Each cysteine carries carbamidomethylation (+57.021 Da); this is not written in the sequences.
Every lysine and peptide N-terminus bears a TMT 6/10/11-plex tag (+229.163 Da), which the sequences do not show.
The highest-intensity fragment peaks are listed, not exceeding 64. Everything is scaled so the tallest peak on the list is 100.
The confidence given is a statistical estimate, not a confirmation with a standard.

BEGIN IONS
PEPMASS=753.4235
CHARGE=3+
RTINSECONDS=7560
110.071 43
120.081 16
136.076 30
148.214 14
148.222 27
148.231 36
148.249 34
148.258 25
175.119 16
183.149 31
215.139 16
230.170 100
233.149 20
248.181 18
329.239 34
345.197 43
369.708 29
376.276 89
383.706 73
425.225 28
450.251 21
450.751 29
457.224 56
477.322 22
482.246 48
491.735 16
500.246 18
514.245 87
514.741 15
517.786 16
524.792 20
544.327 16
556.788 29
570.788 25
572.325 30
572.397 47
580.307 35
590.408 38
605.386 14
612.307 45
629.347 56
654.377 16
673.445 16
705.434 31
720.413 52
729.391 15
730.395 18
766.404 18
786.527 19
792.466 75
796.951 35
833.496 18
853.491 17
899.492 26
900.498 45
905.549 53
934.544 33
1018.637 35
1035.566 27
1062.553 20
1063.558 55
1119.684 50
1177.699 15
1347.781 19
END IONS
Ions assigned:
230.170: whole tag
376.276: y1
792.466: y5
905.549: y6
1119.684: y8
572.397: y3-H2O
612.307: b10-NH3++
110.071: immonium H
590.408: y3
1018.637: y7
705.434: y4
477.322: y2
Top candidate: NGGLGHM(+15.99)NITLLSDLTK
Confidence: near certain
Competing matches: n/a
Modified residues: oxidation on M7
Explained intensity: 30%
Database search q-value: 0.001
Organism: Felis catus
Observed mass: 2257.249 Da
Stretches of unproven order: N1-I9

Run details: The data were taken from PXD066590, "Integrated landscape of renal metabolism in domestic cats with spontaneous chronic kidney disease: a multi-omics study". Sample species: Felis catus. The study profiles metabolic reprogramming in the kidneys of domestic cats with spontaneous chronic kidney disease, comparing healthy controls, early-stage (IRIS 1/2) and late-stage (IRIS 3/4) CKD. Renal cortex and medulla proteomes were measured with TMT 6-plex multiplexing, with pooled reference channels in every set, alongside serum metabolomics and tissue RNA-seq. The protease here was trypsin. Mass spectrometer: Orbitrap Fusion Lumos.